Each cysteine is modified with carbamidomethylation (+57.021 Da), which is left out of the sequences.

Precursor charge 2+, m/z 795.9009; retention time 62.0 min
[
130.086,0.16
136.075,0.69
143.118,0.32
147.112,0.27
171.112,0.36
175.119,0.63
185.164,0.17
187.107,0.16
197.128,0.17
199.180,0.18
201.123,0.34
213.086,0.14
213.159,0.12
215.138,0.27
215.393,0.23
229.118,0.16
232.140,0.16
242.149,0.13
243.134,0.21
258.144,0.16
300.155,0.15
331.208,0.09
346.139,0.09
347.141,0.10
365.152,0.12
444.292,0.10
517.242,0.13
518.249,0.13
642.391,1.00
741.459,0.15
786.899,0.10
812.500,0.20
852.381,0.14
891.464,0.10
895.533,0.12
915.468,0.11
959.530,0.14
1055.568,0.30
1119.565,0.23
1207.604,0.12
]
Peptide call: GISDVCM[Oxidation]AVPTIVGR - secure
PTMs: oxidation on M7
Calculated mass: 1589.7905 Da
Explained intensity: 59%
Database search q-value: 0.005
Measured neutral mass: 1589.787 Da
Peptide ends: one end was not made by the enzyme
Residues whose order the peaks leave open: G1-I2, D4-V5, P10-T11
Peak assignments:
mz,ion
642.391,y6
175.119,y1
171.112,b2
201.123,int(IS)
143.118,a2
1055.568,y10-CH4SO
215.138,int(TI)
1119.565,y10
812.500,y8
197.128,int(VP)
185.164,int(IV-CO)
232.140,y2
258.144,b3
741.459,y7
959.530,y9
213.159,int(IV)
895.533,y9-CH4SO
786.899,precursor-H2O++
444.292,y4
331.208,y3

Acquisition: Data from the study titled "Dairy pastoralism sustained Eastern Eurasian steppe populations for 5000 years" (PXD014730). Sample conditions: organism: Homo sapiens (ancient); material: dental calculus; extract: demineralized, SP3 protein extraction. Digestion enzyme: trypsin. Data acquired on Q Exactive.